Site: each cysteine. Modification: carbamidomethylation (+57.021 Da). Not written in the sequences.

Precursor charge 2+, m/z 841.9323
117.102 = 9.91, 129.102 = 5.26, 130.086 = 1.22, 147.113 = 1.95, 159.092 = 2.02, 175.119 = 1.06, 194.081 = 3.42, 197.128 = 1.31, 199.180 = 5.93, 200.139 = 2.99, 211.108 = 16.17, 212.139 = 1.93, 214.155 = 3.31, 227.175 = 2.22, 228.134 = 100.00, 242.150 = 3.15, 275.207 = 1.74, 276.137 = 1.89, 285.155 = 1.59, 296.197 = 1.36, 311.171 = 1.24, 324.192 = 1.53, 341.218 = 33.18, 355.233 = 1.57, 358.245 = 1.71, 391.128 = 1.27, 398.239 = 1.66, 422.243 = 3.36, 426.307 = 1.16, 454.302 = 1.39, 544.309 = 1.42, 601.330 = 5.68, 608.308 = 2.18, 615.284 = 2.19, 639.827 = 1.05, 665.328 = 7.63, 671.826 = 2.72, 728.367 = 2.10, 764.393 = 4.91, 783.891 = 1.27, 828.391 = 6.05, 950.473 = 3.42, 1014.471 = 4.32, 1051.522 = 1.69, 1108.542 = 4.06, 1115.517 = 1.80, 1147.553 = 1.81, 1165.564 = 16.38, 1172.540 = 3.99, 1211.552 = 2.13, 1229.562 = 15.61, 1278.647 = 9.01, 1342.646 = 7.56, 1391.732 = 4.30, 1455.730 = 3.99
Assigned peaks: 147.11 = y1, 275.21 = y2, 422.24 = y3, 608.31 = y5, 665.33 = y6, 828.39 = y7, 1014.47 = y8, 1115.52 = y9, 1172.54 = y10, 1229.56 = y11, 615.28 = y11++, 1342.65 = y12, 671.83 = y12++, 1455.73 = y13, 728.37 = y13++, 228.13 = b2, 341.22 = b3, 454.30 = b4, 129.10 = y1-H2O, 130.09 = y1-NH3, 358.25 = y3-CH4SO, 544.31 = y5-CH4SO, 601.33 = y6-CH4SO, 764.39 = y7-CH4SO, 950.47 = y8-CH4SO, 1051.52 = y9-CH4SO, 1108.54 = y10-CH4SO, 1165.56 = y11-CH4SO, 1211.55 = y11-H2O, 1278.65 = y12-CH4SO, 639.83 = y12-CH4SO++, 1391.73 = y13-CH4SO, 783.89 = y14-NH3++, 211.11 = b2-NH3, 324.19 = b3-NH3, 200.14 = a2, 426.31 = a4, 199.18 = int II-CO, 214.16 = int QI-CO, 227.18 = int II, 242.15 = int QI, 276.14 = int M[Oxidation]K, 355.23 = int QII, 391.13 = int GGEM[Oxidation], 159.09 = immonium W
Call: VQIIGGTWYGGEM[Oxidation]KK
Confidence: 0.99
Mods: oxidation on M13 | Theoretical neutral mass: 1681.8498 Da | Mass error: +0.2 ppm | Backbone bonds with an ion: 12 of 14 | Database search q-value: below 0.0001 | Observed mass: 1681.850 Da | Residues whose order the peaks leave open: V1-Q2, G11-E12

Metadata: Species: Aliivibrio salmonicida LFI1238. Conditions of this sample: strain: LFI1238; medium: minimal medium with 1% beta-chitin as sole carbon source; time: mid-exponential phase. Peptides were produced with trypsin as the protease. Spectra were recorded on Q Exactive using HCD fragmentation.